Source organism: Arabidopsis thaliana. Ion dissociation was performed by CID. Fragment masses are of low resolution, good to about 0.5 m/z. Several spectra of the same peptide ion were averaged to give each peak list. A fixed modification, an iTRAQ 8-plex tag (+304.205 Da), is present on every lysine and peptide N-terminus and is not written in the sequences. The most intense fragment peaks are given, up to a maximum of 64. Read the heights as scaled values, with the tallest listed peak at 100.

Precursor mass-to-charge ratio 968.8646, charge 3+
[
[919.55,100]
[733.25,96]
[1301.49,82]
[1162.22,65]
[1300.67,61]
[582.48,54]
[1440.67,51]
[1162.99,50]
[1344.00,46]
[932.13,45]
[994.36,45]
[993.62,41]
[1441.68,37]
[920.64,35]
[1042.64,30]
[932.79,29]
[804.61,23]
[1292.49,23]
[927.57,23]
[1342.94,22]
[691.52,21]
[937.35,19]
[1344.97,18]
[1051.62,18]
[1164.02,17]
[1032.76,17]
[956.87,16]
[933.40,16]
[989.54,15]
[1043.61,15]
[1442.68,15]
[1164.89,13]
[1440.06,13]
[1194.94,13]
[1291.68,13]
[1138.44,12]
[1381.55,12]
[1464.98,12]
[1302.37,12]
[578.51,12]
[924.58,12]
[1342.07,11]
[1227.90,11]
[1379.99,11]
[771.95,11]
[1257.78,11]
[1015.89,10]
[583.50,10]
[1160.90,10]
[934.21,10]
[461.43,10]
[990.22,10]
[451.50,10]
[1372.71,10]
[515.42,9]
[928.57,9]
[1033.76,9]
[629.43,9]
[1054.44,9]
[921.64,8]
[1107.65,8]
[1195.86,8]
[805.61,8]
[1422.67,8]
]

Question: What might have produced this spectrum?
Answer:
1. SSVLIDIKPWDDETDMK (0.99)

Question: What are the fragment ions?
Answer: y(1) (451.50) | y(2) (582.48) | y(5) (927.57) | y(6) (1042.64) | y(9) (1440.67) | y(10)²⁺ (937.35) | y(11)²⁺ (993.62) | y(13)²⁺ (1107.65) | b(3) (578.51) | b(4) (691.52) | b(5) (804.61) | b(6) (919.55) | b(7) (1032.76) | b(8) (1464.98) | b(8)²⁺ (733.25) | b(11)²⁺ (932.13) | b(12)²⁺ (989.54) | b(13)²⁺ (1054.44) | b(15)²⁺ (1162.22) | b(16)²⁺ (1227.90) | b(2)-H2O (461.43) | y(2) M+1 (583.50) | b(5) M+1 (805.61) | b(6) M+1 (920.64) | y(5) M+1 (928.57) | b(7) M+1 (1033.76) | y(6) M+1 (1043.61) | y(9) M+1 (1441.68)

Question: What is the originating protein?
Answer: Elongation factor 1-delta 1 (At1g30230, P48006), residues 143 to 159.